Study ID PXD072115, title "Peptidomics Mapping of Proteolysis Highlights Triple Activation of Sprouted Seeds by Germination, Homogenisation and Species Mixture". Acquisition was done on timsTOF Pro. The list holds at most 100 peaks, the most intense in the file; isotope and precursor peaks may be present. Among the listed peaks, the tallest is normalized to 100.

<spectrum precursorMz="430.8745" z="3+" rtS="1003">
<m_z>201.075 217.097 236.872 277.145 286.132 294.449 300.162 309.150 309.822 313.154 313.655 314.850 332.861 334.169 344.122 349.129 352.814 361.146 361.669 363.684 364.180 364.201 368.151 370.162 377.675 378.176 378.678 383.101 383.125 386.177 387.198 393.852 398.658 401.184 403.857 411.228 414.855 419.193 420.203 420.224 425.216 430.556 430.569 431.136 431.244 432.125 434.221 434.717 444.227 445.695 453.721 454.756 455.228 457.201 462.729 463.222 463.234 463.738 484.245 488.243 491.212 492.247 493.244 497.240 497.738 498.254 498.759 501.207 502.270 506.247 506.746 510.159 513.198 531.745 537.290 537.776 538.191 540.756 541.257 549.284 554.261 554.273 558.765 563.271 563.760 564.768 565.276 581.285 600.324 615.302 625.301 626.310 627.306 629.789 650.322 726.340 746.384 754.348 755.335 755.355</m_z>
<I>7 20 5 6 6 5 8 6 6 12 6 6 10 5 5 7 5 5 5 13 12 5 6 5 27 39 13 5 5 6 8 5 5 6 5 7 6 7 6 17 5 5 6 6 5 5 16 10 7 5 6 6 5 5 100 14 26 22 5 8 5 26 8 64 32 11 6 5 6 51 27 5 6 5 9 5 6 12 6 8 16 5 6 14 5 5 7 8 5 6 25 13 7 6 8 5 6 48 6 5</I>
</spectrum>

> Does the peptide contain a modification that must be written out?
None.

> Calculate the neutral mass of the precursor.
A neutral mass of 1289.602 Da follows from (m/z − 1.00728) × 3.

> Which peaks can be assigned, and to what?
| m/z | ion |
|---|---|
| 462.729 | b8²⁺ |
| 497.240 | b9-H2O²⁺ |
| 506.247 | b9²⁺ |
| 754.348 | b6 |
| 497.738 | b9-H2O²⁺+i |
| 506.746 | b9²⁺+i |
| 377.675 | b6²⁺ |
| 463.234 | b8²⁺+i |
| 625.301 | b5 |
| 463.738 | b8²⁺+2i |
| 434.221 | b7²⁺ |
| 554.261 | b10-H2O²⁺ |
| 563.271 | b10²⁺ |
| 626.310 | b5+i |
| 313.154 | b5²⁺ |
| 387.198 | b3 |
| 488.243 | b4 |
| 453.721 | b8-H2O²⁺ |
| 313.655 | b5²⁺+i |
| 755.355 | b6+i |
| 425.216 | b7-H2O²⁺ |

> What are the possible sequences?
TRETHELGSNF (firm)

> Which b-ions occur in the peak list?
b3, b4, b5, b6, b7, b8, b9 and b10.

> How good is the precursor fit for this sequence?
m/z (calc) = 430.8740; error = +1.3 ppm.

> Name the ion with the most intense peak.
At m/z 462.729 the ion is b8²⁺, which denotes the first 8 residues (TRETHELG), charge 2+.